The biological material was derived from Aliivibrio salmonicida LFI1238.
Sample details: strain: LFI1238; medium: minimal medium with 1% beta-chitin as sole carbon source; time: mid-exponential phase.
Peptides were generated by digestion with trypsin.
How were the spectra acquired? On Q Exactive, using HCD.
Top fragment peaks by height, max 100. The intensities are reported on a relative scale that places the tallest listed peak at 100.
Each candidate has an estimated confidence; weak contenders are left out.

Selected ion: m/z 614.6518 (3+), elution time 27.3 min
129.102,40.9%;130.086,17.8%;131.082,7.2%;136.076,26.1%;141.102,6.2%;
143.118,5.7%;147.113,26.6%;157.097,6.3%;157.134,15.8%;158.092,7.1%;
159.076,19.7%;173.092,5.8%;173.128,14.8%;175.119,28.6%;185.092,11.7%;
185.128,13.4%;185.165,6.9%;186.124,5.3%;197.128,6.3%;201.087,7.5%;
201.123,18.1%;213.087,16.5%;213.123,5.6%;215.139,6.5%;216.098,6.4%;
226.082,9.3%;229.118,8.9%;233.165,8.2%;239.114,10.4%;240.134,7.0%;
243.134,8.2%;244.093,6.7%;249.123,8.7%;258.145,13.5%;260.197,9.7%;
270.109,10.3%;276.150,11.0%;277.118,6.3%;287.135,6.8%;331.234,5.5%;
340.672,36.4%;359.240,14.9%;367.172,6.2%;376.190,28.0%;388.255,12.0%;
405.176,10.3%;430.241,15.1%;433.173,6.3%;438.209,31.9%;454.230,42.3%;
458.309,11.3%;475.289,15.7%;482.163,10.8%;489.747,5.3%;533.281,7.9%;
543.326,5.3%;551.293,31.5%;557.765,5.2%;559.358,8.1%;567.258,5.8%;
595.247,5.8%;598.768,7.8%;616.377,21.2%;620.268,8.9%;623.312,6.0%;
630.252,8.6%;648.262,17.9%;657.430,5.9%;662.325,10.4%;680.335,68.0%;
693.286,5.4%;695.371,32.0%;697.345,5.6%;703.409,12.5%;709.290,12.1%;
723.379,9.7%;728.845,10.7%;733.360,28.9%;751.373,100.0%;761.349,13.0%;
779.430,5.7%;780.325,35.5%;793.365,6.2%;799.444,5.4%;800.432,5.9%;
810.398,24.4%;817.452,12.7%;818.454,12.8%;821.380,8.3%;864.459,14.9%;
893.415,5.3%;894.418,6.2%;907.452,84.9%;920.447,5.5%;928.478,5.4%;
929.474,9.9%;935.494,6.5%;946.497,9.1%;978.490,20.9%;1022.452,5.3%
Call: HTGAAIEAIAPDGYSGAIK - 99%
Elemental formula: C81H128N22O27 | Error: +0.9 ppm | Explained intensity: 62% | Bonds covered: 15 of 18 | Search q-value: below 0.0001 | Taxon: Aliivibrio salmonicida | Observed mass: 1840.934 Da
Interpreted peaks:
y1-18 129.102
y1-17 130.086
internal TG-28 131.082
Imm-Y 136.076
y1 147.113
internal AI-28 157.134
internal TG 159.076
internal EA-28 173.092
internal PD-28 185.092
internal AI 185.128
internal EA 201.087
internal PD 213.087
internal IE-28 215.139
internal SGA 216.098
b2 239.114
internal IE 243.134
y2 260.197
internal PDG 270.109
b6^2 276.150
y3 331.234
b7^2 340.672
b4 367.172
b8^2 376.190
y4 388.255
internal PDGY 433.173
b5 438.209
y9^2 454.230
y5 475.289
y10^2 489.747
b6-18 533.281
b6 551.293
b7-18 662.325
b7 680.335
y7 695.371
a8 723.379
b8-18 733.360
b8 751.373
y8-17 793.365
y8 810.398
b9 864.459
y9 907.452
b10 935.494
y10 978.490
Probably co-isolated: DNDHLNAIENSGTVALR (3+), giving y1 175.119, y3 359.240, y4 458.309, b4 482.163, y5 559.358, b5 595.247, y6 616.377, y7 703.409, b6 709.290, b7 780.325, y8 817.452, b8 893.415, y9 946.497, b9 1022.452